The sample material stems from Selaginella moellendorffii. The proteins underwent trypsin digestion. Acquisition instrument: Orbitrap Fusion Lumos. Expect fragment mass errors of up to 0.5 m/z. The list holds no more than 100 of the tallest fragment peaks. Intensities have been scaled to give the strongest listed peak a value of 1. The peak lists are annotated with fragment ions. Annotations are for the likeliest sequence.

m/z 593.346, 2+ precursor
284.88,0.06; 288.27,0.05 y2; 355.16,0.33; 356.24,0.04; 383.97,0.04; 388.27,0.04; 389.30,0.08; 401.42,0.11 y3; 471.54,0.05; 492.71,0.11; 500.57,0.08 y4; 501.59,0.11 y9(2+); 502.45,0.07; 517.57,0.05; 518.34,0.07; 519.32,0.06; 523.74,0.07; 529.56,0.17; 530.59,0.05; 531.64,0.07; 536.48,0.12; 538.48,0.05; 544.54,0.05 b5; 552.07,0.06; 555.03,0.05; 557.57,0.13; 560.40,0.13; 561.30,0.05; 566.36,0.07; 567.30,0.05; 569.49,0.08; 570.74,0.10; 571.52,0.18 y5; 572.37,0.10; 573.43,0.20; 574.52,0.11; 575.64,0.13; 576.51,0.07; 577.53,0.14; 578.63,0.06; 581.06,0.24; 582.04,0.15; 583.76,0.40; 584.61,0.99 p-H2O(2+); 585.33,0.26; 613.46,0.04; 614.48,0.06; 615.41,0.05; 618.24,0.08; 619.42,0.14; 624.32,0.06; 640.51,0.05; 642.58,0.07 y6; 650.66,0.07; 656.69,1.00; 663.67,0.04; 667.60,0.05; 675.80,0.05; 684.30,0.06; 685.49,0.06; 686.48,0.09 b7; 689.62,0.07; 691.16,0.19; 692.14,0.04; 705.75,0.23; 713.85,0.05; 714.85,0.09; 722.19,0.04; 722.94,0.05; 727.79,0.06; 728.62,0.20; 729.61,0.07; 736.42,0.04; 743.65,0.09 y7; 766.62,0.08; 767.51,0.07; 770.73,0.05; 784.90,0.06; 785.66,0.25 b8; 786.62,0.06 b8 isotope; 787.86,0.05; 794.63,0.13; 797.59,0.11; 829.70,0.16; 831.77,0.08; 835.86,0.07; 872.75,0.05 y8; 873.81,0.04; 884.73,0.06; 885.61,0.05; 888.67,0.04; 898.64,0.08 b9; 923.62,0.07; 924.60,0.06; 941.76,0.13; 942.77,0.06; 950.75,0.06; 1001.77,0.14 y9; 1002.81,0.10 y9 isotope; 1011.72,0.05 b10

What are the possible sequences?
AIEETAAVILR
Match confidence: 99%

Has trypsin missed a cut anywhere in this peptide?
Missed cleavages: none.

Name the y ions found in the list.
y2, y3, y4, y5, y6, y7, y8 and y9.